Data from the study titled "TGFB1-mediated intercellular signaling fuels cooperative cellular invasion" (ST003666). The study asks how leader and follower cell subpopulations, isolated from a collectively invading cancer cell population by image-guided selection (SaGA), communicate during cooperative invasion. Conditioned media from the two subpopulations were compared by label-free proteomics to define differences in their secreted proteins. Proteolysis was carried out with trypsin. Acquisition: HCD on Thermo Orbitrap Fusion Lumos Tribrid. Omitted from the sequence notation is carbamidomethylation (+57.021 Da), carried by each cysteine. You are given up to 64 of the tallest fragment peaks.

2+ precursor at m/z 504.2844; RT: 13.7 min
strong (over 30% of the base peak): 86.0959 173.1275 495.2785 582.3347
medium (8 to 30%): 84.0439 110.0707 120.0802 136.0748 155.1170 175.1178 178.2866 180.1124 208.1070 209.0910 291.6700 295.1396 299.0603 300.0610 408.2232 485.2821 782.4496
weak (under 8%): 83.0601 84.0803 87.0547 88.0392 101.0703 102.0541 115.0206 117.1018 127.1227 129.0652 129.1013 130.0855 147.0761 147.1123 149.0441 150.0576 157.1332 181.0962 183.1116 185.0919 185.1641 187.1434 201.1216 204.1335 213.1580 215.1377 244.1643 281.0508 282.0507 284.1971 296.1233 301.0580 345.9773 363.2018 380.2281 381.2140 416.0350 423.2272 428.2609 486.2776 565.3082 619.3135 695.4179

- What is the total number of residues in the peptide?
  The peptide is 10 residues long.

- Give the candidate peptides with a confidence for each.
    QPSIPGGPVR [0.99]

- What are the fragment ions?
  84.04 -> immonium Q-NH3; 86.10 -> immonium L/I; 101.07 -> a1; 173.13 -> internal-SI-CO; 175.12 -> y1; 183.11 -> internal-SI-H2O; 185.09 -> internal-PS; 201.12 -> internal-SI; 208.11 -> b2-H2O; 209.09 -> b2-NH3; 291.67 -> y6++; 295.14 -> b3-H2O; 296.12 -> b3-NH3; 408.22 -> b4-H2O; 428.26 -> y4; 485.28 -> y5; 495.28 -> prec-H2O++; 565.31 -> y6-NH3; 582.33 -> y6; 619.31 -> b7-H2O; 695.42 -> y7; 782.45 -> y8

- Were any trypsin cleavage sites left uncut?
  It has none.

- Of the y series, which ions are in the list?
  y1, y4, y5, y6, y7 and y8.

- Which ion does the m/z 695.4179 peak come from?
  That's y7 at m/z 695.4179, in other words the last 7 residues (IPGGPVR), charge 1+.